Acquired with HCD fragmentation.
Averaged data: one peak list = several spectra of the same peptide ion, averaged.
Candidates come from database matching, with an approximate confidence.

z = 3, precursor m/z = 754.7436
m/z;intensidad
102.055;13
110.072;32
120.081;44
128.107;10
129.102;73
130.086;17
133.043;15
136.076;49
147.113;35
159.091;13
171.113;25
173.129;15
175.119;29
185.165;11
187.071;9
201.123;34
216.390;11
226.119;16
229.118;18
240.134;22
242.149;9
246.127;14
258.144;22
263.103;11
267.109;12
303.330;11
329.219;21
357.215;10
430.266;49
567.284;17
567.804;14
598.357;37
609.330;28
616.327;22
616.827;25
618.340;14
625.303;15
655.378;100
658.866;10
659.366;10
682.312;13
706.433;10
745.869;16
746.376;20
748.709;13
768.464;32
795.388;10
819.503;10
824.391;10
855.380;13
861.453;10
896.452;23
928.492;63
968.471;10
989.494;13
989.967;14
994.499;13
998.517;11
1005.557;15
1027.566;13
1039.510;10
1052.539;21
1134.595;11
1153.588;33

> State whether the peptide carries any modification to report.
Reportable modification: yes; carbamidomethylation on C13.

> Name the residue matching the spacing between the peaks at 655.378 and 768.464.
The match is leucine or isoleucine (L/I): gap 113.086, residue mass 113.084.

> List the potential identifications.
DLKHVLLADETVC(+57.02)IGPAPSVK
Confidence: secure
Other candidates: none

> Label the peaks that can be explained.
Imm-E at 102.055 | Imm-H at 110.072 | y1-H2O at 129.102 | y1-NH3 at 130.086 | Imm-C(cam) at 133.043 | y1 at 147.113 | internal IG at 171.113 | internal AD at 187.071 | a2 at 201.123 | internal GPA at 226.119 | b2 at 229.118 | y5-H2O 2+ at 242.149 | a3 at 329.219 | b3 at 357.215 | y4 at 430.266 | b10 2+ at 567.804 | y6 at 598.357 | b11-H2O 2+ at 609.330 | b11 2+ at 618.340 | y7 at 655.378 | b12-H2O 2+ at 658.866 | b12-NH3 2+ at 659.366 | b6 at 706.433 | y8 at 768.464 | b7 at 819.503 | y9 at 928.492 | b9 at 1005.557 | y10 at 1027.566 | b10 at 1134.595

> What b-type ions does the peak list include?
b2, b3, b6, b7, b9, b10 and b11.

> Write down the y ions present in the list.
y1, y4, y6, y7, y8, y9 and y10.

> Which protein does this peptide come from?
Biotin carboxylase (accC, P24182), residues 38 to 58.

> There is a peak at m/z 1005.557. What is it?
m/z 1005.557 is due to b9, that is, the first 9 residues (DLKHVLLAD), charge 1+.